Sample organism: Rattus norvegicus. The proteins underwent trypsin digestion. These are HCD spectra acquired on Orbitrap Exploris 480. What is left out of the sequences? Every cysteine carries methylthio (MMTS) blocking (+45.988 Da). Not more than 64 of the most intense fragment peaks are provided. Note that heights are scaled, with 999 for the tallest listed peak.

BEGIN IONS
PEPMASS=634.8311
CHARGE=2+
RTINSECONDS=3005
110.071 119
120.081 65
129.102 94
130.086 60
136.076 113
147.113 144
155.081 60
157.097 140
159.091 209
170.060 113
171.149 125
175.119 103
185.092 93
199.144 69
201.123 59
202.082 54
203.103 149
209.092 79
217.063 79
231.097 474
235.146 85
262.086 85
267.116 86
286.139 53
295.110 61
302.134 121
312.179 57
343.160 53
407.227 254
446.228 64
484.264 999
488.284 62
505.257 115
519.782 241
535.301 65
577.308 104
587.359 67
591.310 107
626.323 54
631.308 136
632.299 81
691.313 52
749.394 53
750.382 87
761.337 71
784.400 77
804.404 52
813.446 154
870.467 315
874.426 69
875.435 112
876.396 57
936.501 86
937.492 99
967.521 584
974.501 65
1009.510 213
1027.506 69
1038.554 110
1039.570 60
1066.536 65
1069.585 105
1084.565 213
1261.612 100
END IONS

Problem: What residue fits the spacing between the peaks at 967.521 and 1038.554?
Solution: That is a gap of 71.033, so it matches alanine (A) (residue mass 71.037).

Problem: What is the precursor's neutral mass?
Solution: Neutral mass = 2 × (m/z − 1.00728) = 1267.648 Da.

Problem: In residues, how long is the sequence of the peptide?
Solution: The peptide has 12 residues.

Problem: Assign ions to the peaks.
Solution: internal PG 155.081, y1 175.119, a2 203.103, b2 231.097, b3 302.134, y7 2+ 407.227, y9 2+ 484.264, y4 488.284, y10 2+ 519.782, y7 813.446, y8 870.467, y9 967.521, y10 1038.554

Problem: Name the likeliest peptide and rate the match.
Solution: {"TEAPGPEVEALR": 0.99}

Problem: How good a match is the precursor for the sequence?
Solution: The expected m/z is 634.8277, making the error +5.4 ppm.